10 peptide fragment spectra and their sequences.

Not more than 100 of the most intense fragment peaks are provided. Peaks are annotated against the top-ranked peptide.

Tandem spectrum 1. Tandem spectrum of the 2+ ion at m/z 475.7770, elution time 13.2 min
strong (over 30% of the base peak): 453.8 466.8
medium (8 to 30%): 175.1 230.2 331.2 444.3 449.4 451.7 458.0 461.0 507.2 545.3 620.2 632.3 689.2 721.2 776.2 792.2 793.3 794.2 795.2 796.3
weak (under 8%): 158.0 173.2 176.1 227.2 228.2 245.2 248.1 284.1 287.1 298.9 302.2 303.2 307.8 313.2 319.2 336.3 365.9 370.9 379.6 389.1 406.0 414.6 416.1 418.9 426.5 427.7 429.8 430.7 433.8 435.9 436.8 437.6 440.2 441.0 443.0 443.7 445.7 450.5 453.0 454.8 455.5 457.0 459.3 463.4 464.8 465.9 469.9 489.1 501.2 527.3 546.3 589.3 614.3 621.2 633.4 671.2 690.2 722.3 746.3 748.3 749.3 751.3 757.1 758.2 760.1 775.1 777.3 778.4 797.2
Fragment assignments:
175.1,y1 +R
406.0,y4 +SGS
507.2,y5 +T
620.2,y6 +L
331.2,b1 +(+229.16)-T
444.3,b2 +L
545.3,b3 +T
632.3,b4 +S
689.2,b5 +G
776.2,b6 +S
158.0,y1-NH3
389.1,y4-NH3
614.3,b4-H2O
466.8,precursor-H2O 2+
546.3,b3 isotope
621.2,y6 isotope
633.4,b4 isotope
690.2,b5 isotope
777.3,b6 isotope
Best match: (+229.16)-TLTSGSR
Chance of being right: 0.99

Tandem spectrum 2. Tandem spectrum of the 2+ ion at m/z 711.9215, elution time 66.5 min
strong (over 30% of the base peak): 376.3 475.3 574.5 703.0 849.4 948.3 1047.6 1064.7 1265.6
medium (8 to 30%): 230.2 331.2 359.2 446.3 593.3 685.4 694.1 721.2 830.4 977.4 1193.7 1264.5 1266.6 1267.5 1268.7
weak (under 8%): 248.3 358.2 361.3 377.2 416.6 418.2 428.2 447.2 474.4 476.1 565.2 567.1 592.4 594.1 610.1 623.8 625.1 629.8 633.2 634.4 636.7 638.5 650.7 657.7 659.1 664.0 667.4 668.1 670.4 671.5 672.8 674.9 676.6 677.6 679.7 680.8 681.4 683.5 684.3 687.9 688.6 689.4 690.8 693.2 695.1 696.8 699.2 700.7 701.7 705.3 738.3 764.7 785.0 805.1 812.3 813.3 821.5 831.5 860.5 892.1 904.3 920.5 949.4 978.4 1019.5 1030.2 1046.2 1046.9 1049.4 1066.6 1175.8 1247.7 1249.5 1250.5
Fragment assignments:
376.3,y1 +K(+229.16)
475.3,y2 +V
574.5,y3 +V
830.4,y5 +QQ
977.4,y6 +F
1064.7,y7 +S
359.2,b1 +(+229.16)-E
446.3,b2 +S
593.3,b3 +F
721.2,b4 +Q
849.4,b5 +Q
948.3,b6 +V
1047.6,b7 +V
685.4,y4-NH3
331.2,a1
418.2,a2
565.2,a3
821.5,a5
920.5,a6
1019.5,a7
703.0,precursor-H2O 2+
377.2,y1 isotope
447.2,b2 isotope
476.1,y2 isotope
594.1,b3 isotope
949.4,b6 isotope
978.4,y6 isotope
Best match: (+229.16)-ESFQQVVK(+229.16)
Chance of being right: 0.99

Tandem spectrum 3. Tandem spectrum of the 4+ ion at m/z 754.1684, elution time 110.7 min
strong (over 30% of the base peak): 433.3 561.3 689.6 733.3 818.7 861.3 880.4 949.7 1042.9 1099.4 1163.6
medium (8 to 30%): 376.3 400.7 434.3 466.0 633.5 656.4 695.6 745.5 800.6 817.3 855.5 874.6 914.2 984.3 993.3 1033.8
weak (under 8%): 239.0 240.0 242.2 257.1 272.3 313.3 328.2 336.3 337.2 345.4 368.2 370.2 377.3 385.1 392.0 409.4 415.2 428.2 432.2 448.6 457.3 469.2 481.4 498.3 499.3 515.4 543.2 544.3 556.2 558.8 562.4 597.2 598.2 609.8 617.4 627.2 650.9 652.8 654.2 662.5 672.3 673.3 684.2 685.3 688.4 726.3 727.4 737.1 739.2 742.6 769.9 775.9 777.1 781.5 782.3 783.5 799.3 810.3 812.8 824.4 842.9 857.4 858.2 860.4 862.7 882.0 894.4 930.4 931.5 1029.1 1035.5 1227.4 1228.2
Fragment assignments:
376.3,y1 +K(+229.16)
433.3,y2 +G
561.3,y3 +Q
689.6,y4 +Q
817.3,y5 +Q
409.4,y5 2+
930.4,y6 +L
466.0,y6 2+
558.8,y8 2+ +SV
855.5,y14 2+
800.6,b13 2+
857.4,b14 2+ +N
914.2,b15 2+ +L
949.7,b16 2+ +A
993.3,b17 2+ +S
1042.9,b18 2+ +V
1099.4,b19 2+ +L
1163.6,b20 2+ +Q
544.3,y3-NH3
672.3,y4-NH3
1033.8,b18-H2O 2+
984.3,b17-H2O 2+ or b17-NH3 2+
377.3,y1 isotope
434.3,y2 isotope
562.4,y3 isotope
673.3,y4-NH3 isotope
931.5,y6 isotope
Best match: (+229.16)-ALEVFPEFAAAHSNLASVLQQQGK(+229.16)
Chance of being right: 0.99

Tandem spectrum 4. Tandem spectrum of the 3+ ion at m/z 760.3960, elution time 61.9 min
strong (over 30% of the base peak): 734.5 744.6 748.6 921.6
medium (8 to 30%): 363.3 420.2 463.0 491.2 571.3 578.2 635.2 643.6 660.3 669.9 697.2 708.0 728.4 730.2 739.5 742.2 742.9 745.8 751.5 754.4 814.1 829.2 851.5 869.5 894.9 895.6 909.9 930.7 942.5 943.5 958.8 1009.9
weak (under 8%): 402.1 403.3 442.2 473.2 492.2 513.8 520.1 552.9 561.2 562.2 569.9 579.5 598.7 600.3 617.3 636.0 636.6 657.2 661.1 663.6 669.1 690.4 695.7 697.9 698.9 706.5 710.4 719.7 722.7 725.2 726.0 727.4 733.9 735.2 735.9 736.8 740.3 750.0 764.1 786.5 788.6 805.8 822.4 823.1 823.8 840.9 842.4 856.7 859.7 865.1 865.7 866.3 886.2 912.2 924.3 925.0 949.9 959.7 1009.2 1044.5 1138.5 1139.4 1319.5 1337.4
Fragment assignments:
363.3,y3 +TSR
420.2,y4 +G
491.2,y5 +A
578.2,y6 +S
635.2,y7 +G
571.3,y11 2+
1337.4,y13 +PV
442.2,b2 +(+229.16)-LV
600.3,b4 +AS
942.5,b8
1138.5,b10 +PV
643.6,b11 2+ +F
708.0,b12 2+ +E
851.5,b15 2+ +TEG
894.9,b16 2+ +S
930.7,b17 2+ +A
958.8,b18 2+ +G
1009.9,b19 2+ +T
402.1,y4-H2O
473.2,y5-H2O
617.3,y7-H2O
660.3,y13-H2O 2+
814.1,b14-H2O 2+
921.6,b17-H2O 2+
492.2,y5 isotope
636.0,y7 isotope
943.5,b8 isotope
1139.4,b10 isotope
Best match: (+229.16)-LVASGPSTPVFETEGSAGTSR
Chance of being right: 0.99

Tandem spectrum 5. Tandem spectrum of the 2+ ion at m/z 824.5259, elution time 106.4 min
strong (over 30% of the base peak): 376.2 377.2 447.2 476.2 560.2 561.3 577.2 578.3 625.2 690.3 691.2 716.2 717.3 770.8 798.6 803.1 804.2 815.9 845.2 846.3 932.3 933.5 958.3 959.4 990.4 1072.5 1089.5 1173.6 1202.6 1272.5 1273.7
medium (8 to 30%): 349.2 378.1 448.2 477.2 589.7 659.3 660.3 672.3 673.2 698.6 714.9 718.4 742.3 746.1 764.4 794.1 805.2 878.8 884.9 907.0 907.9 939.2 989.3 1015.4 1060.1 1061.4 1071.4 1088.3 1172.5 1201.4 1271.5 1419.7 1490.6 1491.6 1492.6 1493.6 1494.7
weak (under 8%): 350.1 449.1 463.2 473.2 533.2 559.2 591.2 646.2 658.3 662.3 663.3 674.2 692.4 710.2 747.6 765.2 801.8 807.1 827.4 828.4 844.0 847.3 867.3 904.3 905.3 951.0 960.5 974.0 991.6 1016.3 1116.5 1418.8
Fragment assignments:
376.2,y1 +K(+229.16)
447.2,y2 +A
560.2,y3 +L
659.3,y4 +V
716.2,y5 +G
845.2,y6 +E
958.3,y7 +L
1071.4,y8 +I
1172.5,y9 +T
1271.5,y10 +V
377.2,b1 +(+229.16)-F
476.2,b2 +V
577.2,b3 +T
690.3,b4 +I
932.3,b6 +LE
989.3,b7 +G
1088.3,b8 +V
1201.4,b9 +L
1272.5,b10 +A
827.4,y6-H2O
559.2,b3-H2O
672.3,b4-H2O
349.2,a1
662.3,a4
904.3,a6
378.1,b1 isotope
660.3,y4 isotope
Best match: (+229.16)-FVTILEGVLAK(+229.16)
Chance of being right: 0.99

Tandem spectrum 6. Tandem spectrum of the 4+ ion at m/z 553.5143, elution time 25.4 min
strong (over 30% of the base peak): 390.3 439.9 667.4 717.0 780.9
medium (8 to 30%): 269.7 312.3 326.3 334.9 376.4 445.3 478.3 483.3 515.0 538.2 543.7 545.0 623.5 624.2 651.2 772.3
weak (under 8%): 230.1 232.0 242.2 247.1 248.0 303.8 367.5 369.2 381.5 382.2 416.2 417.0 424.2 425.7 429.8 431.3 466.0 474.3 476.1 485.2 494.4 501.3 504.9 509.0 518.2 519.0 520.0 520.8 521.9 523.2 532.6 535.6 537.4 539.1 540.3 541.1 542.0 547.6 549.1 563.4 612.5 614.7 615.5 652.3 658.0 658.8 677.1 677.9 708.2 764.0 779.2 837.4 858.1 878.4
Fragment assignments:
429.8,y7 2+
494.4,y8 2+ +E
543.7,y9 2+ +V
624.2,y10 2+ +C(+57.02)
667.4,y11 2+ +S
445.3,y11 3+
717.0,y12 2+ +V
478.3,y12 3+
780.9,y13 2+ +Q
837.4,y14 2+ +I
538.2,b3 +(+229.16)-HGN
269.7,b3 2+
651.2,b4 +I
326.3,b4 2+
390.3,b5 2+ +Q
878.4,b6 +V
439.9,b6 2+
483.3,b7 2+ +S
539.1,b3 isotope
652.3,b4 isotope
Best match: (+229.16)-HGNIQVSC(+57.02)VEC(+57.02)SNQHGR
Chance of being right: 0.99

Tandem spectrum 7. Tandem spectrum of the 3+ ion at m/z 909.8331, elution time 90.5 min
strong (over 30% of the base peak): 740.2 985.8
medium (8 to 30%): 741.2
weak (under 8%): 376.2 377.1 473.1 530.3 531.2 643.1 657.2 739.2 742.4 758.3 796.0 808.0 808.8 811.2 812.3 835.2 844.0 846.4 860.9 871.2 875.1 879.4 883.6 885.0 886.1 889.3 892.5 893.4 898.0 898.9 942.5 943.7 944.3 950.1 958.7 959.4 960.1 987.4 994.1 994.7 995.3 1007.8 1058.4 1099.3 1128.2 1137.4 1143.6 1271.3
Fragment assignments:
473.1,y2 +PK(+229.16)
530.3,y3 +G
740.2,y5 +PL
811.2,y6 +A
985.8,y17 2+
871.2,b6
844.0,b14 2+
958.7,b16 2+ +ET
1128.2,b20 2+
531.2,y3 isotope
741.2,y5 isotope
812.3,y6 isotope
Best match: (+229.16)-NVTLTLAEEASQEAETAPLGPK(+229.16)
Chance of being right: 0.99

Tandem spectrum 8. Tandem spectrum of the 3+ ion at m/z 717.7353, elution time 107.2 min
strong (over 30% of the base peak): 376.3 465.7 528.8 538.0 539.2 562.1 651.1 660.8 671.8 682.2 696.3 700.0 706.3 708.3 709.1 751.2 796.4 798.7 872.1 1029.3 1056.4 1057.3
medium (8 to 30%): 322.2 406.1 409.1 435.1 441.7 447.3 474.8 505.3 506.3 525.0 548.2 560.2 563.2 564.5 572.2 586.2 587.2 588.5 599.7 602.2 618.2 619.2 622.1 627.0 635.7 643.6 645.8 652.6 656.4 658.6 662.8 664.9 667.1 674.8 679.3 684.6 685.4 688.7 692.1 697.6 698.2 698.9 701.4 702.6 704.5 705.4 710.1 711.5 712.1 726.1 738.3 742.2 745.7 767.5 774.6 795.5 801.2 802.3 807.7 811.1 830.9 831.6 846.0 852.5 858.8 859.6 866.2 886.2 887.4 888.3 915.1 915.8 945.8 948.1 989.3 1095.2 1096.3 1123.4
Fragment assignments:
322.2,y2 +FR
435.1,y3 +L
548.2,y4 +L
831.6,y7 +AVL
528.8,y9 2+ +PQ
572.2,b3 +(+229.16)-NNN
660.8,b9 2+
696.3,b10 2+ +A
989.3,b15 2+
Best match: (+229.16)-NNNFQTFPQAVLLLFR
Chance of being right: 0.90

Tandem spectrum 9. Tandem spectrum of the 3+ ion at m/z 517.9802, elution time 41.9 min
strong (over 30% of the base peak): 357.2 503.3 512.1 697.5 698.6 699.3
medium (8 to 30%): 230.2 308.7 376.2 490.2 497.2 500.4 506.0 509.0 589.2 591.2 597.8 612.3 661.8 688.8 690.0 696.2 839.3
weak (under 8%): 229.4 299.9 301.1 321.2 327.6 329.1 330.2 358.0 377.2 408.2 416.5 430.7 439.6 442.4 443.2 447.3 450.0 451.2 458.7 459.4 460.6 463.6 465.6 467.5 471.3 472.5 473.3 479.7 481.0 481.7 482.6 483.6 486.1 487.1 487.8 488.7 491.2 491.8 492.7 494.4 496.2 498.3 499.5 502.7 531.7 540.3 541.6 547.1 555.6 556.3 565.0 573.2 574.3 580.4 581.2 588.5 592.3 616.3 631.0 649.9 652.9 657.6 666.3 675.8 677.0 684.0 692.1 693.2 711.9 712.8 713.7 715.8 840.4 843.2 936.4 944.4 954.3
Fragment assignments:
376.2,y1 +K(+229.16)
490.2,y2 +N
591.2,y3 +T
692.1,y4 +T
839.3,y5 +F
954.3,y6 +D
612.3,y8 2+ +IR
329.1,b1 +(+229.16)-V
357.2,b4 2+ +IRD
430.7,b5 2+ +F
531.7,b7 2+ +TT
589.2,b8 2+ +N
512.1,precursor-H2O 3+
377.2,y1 isotope
491.2,y2 isotope
592.3,y3 isotope
693.2,y4 isotope
840.4,y5 isotope
Best match: (+229.16)-VIRDFTTNK(+229.16)
Chance of being right: 0.99

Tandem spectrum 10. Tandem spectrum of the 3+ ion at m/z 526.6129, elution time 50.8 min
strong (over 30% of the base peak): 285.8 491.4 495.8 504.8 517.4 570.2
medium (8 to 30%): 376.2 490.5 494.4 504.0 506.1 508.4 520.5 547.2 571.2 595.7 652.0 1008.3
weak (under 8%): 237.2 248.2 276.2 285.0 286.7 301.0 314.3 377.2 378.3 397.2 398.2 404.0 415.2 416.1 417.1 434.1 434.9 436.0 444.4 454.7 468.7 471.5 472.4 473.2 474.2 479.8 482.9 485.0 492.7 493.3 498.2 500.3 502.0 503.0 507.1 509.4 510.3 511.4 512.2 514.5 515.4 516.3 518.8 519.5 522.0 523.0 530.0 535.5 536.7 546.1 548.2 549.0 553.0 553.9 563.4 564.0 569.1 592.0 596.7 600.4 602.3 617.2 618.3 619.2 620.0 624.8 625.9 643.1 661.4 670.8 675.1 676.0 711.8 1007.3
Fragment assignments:
376.2,y1 +K(+229.16)
473.2,y2 +P
570.2,y3 +P
285.8,y3 2+
516.3,y7 2+
547.2,b3 +(+229.16)-DSD
1008.3,b7
504.8,b7 2+
495.8,b7-H2O 2+
520.5,precursor-H2O 3+
474.2,y2 isotope
571.2,y3 isotope
Best match: (+229.16)-DSDSC(+57.02)TIPPK(+229.16)
Chance of being right: 0.95

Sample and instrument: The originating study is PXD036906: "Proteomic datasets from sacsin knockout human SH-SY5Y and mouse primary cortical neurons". Taxonomy: Mus musculus. Peptides were produced with trypsin as the protease. Fragmentation used: CID. Expect fragment mass errors of up to 0.5 m/z.